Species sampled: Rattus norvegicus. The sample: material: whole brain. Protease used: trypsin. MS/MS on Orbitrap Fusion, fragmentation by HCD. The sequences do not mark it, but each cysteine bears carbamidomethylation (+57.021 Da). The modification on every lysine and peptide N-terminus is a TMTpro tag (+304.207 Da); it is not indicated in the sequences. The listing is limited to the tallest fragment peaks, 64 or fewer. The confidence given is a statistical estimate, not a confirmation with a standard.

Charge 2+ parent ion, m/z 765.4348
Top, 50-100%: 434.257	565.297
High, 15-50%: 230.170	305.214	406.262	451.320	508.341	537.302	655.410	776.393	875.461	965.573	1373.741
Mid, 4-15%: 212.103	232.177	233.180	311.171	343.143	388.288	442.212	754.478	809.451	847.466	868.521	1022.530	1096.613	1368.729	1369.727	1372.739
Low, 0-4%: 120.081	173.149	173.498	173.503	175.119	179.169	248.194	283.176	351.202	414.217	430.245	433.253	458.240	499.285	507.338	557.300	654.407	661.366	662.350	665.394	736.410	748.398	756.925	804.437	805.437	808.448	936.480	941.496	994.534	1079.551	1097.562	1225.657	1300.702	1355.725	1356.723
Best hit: EMPNVFGK 0.99
Modified residues: only the fixed ones; Theoretical neutral mass: 1528.8569 Da; Intensity explained: 76%; Precursor neutral mass: 1528.855 Da; Residues whose order the peaks leave open: none
Peak assignments:
y1: 451.320
y2: 508.341
y3: 655.410
y4: 754.478
y5: 868.521
y6: 965.573
y7: 1096.613
b1: 434.257
b2: 565.297
b3: 662.350
b4: 776.393
b5: 875.461
b6: 1022.530
b7: 1079.551
a1: 406.262
a2: 537.302
a4: 748.398
a5: 847.466
a6: 994.534
parent-17^2: 756.925
internal PN: 212.103
internal PNV: 311.171
internal MPN: 343.143
internal MPNV: 442.212
internal PNVF: 458.240
imm(F): 120.081
intact tag: 305.214